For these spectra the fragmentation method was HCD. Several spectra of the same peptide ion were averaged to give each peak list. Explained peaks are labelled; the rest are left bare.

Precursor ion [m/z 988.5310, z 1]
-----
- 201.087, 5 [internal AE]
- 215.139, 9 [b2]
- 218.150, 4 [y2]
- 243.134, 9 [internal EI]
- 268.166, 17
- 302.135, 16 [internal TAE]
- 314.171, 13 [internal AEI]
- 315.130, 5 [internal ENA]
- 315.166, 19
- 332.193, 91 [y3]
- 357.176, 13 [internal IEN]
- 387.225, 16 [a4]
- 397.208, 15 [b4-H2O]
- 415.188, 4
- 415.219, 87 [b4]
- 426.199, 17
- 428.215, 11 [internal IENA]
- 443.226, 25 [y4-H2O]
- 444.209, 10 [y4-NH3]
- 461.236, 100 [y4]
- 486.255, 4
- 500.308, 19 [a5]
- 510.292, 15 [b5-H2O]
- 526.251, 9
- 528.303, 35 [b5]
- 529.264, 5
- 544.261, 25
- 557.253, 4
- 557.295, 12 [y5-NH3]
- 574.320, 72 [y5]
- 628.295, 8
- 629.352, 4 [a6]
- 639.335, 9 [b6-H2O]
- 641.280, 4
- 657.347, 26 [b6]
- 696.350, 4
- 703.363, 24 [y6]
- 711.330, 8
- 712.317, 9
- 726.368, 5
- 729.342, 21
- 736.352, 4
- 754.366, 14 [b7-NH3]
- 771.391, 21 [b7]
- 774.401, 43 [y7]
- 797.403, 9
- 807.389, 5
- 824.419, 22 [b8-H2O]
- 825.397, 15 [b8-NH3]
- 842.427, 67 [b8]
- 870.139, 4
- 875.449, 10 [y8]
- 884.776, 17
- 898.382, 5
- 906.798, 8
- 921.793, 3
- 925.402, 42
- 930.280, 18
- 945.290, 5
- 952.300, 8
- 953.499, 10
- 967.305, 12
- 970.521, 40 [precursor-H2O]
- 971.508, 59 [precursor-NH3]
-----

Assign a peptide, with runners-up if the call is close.
1. LTAEIENAK - 0.99

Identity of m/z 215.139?
The ion b2 gives the peak at m/z 215.139; it corresponds to the first 2 residues (LT), charge 1+.

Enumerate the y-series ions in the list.
y2, y3, y4, y5, y6, y7 and y8.

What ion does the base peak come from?
m/z: 461.236 | Ion: y4 | Description: the last 4 residues (ENAK), charge 1+